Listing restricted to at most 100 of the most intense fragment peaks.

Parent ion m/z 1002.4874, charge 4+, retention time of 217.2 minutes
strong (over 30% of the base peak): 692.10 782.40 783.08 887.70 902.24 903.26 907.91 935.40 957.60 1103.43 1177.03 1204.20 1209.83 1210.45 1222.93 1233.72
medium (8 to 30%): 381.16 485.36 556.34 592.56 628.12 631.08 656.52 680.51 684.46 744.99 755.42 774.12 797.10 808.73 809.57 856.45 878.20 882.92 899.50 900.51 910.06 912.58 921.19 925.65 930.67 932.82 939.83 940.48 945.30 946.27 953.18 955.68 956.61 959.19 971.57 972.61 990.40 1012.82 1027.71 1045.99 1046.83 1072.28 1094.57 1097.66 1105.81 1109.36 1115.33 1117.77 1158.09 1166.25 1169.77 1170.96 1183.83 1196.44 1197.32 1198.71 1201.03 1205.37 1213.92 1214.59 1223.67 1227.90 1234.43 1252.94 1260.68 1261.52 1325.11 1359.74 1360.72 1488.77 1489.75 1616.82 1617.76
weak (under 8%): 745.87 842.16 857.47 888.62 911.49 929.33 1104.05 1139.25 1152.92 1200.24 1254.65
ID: [TMT6plex]-AALAQATDC[Carbamidomethyl]EVEQWNSDDPIPSK[TMT6plex]DLEQGVAGAY
ID confidence: 99%
Modifications: a TMT 6/10/11-plex tag on the N-terminus, carbamidomethylation on C9 and a TMT 6/10/11-plex tag on K23; Molecular formula: C167[13C]8H270N42[15N]2O61S; Matched intensity: 26%; Backbone bonds with an ion: 17 of 32; Protein: RCG54768, isoform CRA_b (rCG_54768, A6IJ79); Cleavage: one end was not made by the enzyme
Peak identities: 381.16 (y4), 782.40 (y13^2), 887.70 (y15^2), 945.30 (y16^2), 1045.99 (y18^2), 1103.43 (y19^2), 1196.44 (y20^2), 1325.11 (y22^2), 485.36 (b3), 556.34 (b4), 684.46 (b5), 755.42 (b6), 856.45 (b7), 971.57 (b8), 1260.68 (b10), 1359.74 (b11), 1488.77 (b12), 1616.82 (b13), 1117.77 (b18^2), 1166.25 (b19^2), 1222.93 (b20^2), 857.47 (b7 13C), 972.61 (b8 13C), 1261.52 (b10 13C), 1360.72 (b11 13C), 1489.75 (b12 13C), 1617.76 (b13 13C)

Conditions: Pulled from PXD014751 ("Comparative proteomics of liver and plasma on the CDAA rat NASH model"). The biological material was derived from Rattus norvegicus. Conditions of this sample: strain: Han Wistar (RjHan:WI); time: 12 weeks on diet; diet: CDAA and CSAA animals mixed in one TMT plex. Peptides were generated by digestion with trypsin. How were the spectra acquired? On Orbitrap Fusion Lumos, using CID. The fragment scans are low resolution (about ±0.5 m/z).